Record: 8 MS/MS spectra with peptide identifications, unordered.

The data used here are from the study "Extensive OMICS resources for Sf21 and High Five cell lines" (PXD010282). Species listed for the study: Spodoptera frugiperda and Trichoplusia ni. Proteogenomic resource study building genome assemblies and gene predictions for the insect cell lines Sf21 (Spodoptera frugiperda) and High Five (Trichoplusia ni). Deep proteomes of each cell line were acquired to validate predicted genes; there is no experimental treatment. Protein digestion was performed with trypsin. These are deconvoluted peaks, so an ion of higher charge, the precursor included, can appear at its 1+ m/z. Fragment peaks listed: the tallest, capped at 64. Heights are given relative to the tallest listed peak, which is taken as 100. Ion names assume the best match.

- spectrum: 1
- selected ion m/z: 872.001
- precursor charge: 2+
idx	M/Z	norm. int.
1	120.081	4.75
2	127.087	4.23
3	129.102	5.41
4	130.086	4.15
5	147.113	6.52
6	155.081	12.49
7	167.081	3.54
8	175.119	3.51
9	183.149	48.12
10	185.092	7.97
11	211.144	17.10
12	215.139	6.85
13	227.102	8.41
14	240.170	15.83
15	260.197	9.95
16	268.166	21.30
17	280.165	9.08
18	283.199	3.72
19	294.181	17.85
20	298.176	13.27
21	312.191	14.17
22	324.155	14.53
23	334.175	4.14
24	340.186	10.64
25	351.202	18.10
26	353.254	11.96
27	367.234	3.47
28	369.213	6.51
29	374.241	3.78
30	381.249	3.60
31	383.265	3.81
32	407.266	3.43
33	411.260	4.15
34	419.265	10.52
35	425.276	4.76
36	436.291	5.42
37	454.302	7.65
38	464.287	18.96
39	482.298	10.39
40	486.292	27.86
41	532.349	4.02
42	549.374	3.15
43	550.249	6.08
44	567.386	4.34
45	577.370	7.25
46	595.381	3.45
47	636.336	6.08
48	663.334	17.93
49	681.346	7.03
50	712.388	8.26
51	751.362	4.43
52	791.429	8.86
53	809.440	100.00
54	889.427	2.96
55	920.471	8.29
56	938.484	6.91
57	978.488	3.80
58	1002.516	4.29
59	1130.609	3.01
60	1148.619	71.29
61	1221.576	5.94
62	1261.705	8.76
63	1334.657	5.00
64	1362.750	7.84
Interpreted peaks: y1 147.113, y2 260.197, y4 486.292, y6 712.388, y7 809.440, y8 938.484, y10 1148.619, y11 1261.705, y12 1362.750, b3 268.166, b4 381.249, b5 482.298, b6 595.381, y1-H2O 129.102, y1-NH3 130.086, y7-H2O 791.429, y8-H2O 920.471, y10-H2O 1130.609, b5-H2O 464.287, b6-H2O 577.370, a3 240.170, a4 353.254, a5 454.302, a6 567.386, int. GP-CO 127.087, int. GP 155.081, int. PI-CO 183.149, int. PI 211.144, int. IT 215.139, int. EP 227.102, int. PIT-H2O 294.181, int. PIT 312.191, int. EPP 324.155, int. PIE 340.186, int. GPIT 369.213, int. PITL 425.276, int. PPEPE 550.249, int. PIEPPE 663.334
Best match: IGPITLPIEPPEPELK
Est. probability: 99%

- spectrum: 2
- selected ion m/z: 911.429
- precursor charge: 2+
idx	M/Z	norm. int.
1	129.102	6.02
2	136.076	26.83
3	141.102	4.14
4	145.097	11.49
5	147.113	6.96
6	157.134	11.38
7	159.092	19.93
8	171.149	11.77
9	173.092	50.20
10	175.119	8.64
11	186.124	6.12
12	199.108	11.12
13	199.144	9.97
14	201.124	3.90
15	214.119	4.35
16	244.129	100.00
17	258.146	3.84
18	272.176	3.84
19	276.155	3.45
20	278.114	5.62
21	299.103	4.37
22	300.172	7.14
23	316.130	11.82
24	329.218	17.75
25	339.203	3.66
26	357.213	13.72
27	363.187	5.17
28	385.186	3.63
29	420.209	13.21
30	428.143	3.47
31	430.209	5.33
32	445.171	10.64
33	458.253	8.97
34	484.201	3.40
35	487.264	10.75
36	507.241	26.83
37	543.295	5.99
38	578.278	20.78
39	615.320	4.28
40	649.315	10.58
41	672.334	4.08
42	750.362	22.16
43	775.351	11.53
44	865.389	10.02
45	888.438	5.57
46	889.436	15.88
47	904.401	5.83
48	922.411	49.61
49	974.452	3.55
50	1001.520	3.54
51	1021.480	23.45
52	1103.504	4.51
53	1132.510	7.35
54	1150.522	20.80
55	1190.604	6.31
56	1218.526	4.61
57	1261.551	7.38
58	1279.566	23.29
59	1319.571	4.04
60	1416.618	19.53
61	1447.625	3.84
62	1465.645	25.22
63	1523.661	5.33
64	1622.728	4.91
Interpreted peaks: y1 147.113, y2 276.155, y3 363.187, y4 420.209, y5 507.241, y6 578.278, y7 649.315, y8 750.362, y9 865.389, y10 922.411, y11 1021.480, y12 1150.522, y13 1279.566, y14 1465.645, b2 173.092, b3 244.129, b4 357.213, b5 543.295, b6 672.334, y1-H2O 129.102, y2-H2O 258.146, y10-H2O 904.401, y12-H2O 1132.510, y13-H2O 1261.551, y14-H2O 1447.625, b4-H2O 339.203, a2 145.097, a4 329.218, int. IW-CO 272.176, int. IW 300.172, int. WE 316.130, int. WEE 445.171, imm W 159.092
Best match: TAAIWEEVGDTAASGSEK
Est. probability: 99%

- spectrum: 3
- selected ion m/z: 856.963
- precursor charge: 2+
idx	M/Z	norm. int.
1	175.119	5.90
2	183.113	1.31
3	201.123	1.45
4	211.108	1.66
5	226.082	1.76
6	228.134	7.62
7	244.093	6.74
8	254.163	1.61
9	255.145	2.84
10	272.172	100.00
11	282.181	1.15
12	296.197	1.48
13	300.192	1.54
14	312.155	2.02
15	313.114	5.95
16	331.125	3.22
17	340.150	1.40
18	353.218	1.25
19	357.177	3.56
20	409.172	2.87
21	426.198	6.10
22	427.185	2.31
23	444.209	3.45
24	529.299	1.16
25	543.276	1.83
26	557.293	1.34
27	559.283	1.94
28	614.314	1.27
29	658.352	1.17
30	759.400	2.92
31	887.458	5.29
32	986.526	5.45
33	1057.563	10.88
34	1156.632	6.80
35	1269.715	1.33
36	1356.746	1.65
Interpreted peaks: y1 175.119, y2 272.172, y5 559.283, y6 658.352, y7 759.400, y8 887.458, y9 986.526, y10 1057.563, y11 1156.632, y12 1269.715, y13 1356.746, b2 228.134, b3 357.177, b4 444.209, b5 557.293, y2-H2O 254.163, y2-NH3 255.145, b2-NH3 211.108, b3-NH3 340.150, b4-H2O 426.198, b4-NH3 427.185, a5 529.299, int. SL-H2O 183.113, int. SL 201.123, int. NE-H2O 226.082, int. NE 244.093, int. SLV-H2O 282.181, int. SLV 300.192, int. NES-H2O 313.114, int. NES 331.125
Best match: INESLVAVQTVTADPR
Est. probability: 99%

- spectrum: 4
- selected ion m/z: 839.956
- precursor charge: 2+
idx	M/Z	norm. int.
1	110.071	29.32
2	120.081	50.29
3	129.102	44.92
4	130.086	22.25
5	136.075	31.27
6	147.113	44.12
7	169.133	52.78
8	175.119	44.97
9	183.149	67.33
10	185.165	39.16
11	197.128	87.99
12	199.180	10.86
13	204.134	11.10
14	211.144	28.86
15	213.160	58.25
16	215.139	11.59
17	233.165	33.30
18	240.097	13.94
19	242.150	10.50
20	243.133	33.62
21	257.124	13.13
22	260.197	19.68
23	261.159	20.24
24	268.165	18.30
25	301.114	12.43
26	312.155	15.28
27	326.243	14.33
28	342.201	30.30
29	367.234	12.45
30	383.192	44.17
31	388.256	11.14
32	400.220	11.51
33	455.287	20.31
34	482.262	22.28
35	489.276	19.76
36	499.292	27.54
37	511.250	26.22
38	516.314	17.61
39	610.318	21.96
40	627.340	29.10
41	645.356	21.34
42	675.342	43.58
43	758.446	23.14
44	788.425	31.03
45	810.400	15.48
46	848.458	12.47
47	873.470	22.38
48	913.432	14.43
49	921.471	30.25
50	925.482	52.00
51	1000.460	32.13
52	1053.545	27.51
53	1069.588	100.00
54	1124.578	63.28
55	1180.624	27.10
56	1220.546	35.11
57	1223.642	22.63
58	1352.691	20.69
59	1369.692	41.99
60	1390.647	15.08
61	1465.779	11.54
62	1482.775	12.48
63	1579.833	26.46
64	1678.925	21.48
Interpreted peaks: y1 147.113, y2 260.197, y3 388.256, y4 516.314, y5 645.356, y6 758.446, y7 873.470, y9 1069.588, y12 1369.692, y13 1482.775, y14 1579.833, b2 197.128, b4 367.234, b5 482.262, b6 610.318, b9 921.471, y1-H2O 129.102, y1-NH3 130.086, y4-NH3 499.292, y5-H2O 627.340, y10-NH3 1180.624, b8-H2O 788.425, a2 169.133, int. PIG 268.165, int. GDQ 301.114, int. PVD 312.155, int. PIGD 383.192, int. PIGDQ 511.250
Best match: VPIGDQPVDIEQQIK
Est. probability: 99%

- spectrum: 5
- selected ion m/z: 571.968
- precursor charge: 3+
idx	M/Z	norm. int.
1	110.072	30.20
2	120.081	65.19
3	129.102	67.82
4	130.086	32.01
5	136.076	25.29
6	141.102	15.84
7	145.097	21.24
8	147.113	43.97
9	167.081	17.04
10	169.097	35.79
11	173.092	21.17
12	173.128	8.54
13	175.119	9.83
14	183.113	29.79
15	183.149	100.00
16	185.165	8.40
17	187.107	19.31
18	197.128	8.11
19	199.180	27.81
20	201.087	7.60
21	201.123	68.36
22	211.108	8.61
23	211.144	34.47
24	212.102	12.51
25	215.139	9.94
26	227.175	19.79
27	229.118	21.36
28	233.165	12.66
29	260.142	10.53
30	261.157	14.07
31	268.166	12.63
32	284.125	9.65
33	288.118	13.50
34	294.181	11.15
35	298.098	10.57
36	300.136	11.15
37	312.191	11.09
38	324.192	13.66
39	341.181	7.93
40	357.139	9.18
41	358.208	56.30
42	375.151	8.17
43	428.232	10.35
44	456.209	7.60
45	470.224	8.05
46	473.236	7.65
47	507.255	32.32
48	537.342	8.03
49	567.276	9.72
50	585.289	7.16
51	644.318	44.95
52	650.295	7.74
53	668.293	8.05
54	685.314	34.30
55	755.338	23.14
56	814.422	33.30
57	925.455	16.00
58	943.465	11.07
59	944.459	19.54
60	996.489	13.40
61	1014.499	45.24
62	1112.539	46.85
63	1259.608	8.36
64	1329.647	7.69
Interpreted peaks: y1 147.113, y2 261.157, y3 358.208, y4 473.236, y6 685.314, y10 1112.539, y11 1259.608, b2 229.118, y1-H2O 129.102, y1-NH3 130.086, y3-NH3 341.181, y4-NH3 456.209, y6-NH3 668.293, b2-H2O 211.108, b3-H2O 324.192, a2 201.123, int. PAM 300.136, int. PAMK 428.232, imm F 120.081
Best match: EVLLFPAMKPDDPNK
Est. probability: 99%

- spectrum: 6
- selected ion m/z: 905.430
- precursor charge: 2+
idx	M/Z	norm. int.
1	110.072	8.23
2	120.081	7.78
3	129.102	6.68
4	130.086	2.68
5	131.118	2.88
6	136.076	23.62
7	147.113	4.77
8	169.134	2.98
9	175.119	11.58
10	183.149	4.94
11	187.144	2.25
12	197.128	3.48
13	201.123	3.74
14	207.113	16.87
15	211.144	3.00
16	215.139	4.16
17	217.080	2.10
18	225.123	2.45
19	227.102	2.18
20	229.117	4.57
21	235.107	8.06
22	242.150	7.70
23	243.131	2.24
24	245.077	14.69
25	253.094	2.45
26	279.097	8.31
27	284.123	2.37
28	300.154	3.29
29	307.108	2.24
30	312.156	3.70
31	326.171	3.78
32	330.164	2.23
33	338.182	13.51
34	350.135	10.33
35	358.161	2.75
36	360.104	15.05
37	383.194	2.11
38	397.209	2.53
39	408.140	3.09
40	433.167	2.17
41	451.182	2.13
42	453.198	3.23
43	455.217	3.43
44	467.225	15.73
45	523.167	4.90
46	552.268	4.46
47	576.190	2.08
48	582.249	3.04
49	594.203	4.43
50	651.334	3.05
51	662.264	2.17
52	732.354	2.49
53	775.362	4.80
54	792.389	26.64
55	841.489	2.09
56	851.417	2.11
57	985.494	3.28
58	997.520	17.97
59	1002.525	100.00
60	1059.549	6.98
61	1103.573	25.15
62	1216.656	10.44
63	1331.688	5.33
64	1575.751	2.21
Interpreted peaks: y1 175.119, y2 338.182, y3 467.225, y4 582.249, y6 792.389, y8 1002.525, y9 1103.573, y10 1216.656, y11 1331.688, y13 1575.751, b2 235.107, b3 350.135, b5 594.203, y6-NH3 775.362, y8-NH3 985.494, b5-H2O 576.190, a2 207.113, int. PL-CO 183.149, int. LT-CO 187.144, int. LT-H2O 197.128, int. DL-CO 201.123, int. PL 211.144, int. LT 215.139, int. DE-CO 217.080, int. DL 229.117, int. DE 245.077, int. YD 279.097, int. DLT-H2O 312.156, int. PID 326.171, int. DLT 330.164, int. EDL 358.161, int. DED 360.104, int. YDE 408.140, int. PIDE 455.217, int. YDED 523.167, imm Y 136.076
Best match: AYDEDLTPLPIDEYR
Est. probability: 99%

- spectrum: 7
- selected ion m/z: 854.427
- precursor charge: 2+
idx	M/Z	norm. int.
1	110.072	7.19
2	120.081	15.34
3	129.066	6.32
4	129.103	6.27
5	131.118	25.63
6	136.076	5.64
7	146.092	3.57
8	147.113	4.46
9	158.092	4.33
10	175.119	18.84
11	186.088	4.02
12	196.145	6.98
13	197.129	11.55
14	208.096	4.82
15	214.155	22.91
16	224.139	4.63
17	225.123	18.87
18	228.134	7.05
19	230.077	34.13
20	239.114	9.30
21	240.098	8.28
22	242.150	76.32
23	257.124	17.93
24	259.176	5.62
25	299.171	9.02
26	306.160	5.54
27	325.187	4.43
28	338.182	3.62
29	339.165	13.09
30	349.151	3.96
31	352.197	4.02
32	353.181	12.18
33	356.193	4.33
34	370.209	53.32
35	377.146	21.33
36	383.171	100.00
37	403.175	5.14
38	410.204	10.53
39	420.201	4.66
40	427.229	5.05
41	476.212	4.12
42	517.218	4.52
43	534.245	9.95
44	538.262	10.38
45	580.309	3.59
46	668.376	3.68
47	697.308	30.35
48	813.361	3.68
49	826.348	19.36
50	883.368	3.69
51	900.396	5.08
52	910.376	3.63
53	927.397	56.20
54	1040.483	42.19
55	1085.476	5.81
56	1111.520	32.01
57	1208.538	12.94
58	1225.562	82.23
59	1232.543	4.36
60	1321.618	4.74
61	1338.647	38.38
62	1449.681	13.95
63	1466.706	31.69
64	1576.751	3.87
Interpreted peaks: y1 175.119, y2 306.160, y3 420.201, y4 534.245, y5 697.308, y6 826.348, y7 927.397, y8 1040.483, y9 1111.520, y10 1225.562, y11 1338.647, y12 1466.706, b2 242.150, b3 370.209, b6 668.376, y1-NH3 158.092, y3-NH3 403.175, y4-NH3 517.218, y7-NH3 910.376, y10-NH3 1208.538, y11-NH3 1321.618, y12-NH3 1449.681, y13-H2O 1576.751, b2-H2O 224.139, b2-NH3 225.123, b3-H2O 352.197, b3-NH3 353.181, b5-NH3 580.309, a2 214.155, int. NA 186.088, int. IN 228.134, int. QQ 257.124, int. INA 299.171, int. QIN 356.193, int. QINA 427.229, imm Y 136.076
Best match: IQQINALTEYNNMR
Est. probability: 99%

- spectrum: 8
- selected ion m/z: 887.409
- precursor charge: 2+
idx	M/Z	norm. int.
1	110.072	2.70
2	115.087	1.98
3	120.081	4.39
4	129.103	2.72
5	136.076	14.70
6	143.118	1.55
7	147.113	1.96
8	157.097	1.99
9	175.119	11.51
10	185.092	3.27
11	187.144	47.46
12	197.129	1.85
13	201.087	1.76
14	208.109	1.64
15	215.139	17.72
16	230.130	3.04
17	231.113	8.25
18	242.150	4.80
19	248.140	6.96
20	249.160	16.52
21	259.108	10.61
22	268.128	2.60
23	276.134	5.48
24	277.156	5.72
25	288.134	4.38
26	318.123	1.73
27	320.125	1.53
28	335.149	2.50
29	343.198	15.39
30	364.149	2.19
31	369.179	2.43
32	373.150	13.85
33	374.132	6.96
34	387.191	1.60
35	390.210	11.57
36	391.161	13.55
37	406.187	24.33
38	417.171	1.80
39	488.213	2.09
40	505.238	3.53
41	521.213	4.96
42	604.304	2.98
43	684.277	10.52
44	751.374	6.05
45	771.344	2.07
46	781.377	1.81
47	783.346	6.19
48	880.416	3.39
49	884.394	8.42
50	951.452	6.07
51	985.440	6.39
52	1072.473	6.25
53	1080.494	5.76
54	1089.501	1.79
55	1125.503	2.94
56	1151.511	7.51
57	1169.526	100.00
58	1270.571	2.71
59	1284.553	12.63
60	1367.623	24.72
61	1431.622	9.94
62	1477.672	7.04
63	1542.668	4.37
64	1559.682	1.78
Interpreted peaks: y1 175.119, y2 335.149, y3 406.187, y4 521.213, y5 684.277, y6 783.346, y7 884.394, y8 985.440, y9 1072.473, y10 1169.526, y11 1284.553, y12 1431.622, y13 1559.682, b2 215.139, b3 343.198, y2-NH3 318.123, y10-H2O 1151.511, y13-H2O 2+ 771.344, b2-H2O 197.129, a2 187.144, int. PS-CO 157.097, int. PS 185.092, int. IQ 242.150, int. QF-CO 248.140, int. QF 276.134, int. PSTT 387.191, int. QFD 391.161, int. QFDP 488.213, imm F 120.081, imm Y 136.076
Best match: TIQFDPSTTVYDAC[Carbamidomethyl]R
Est. probability: 99%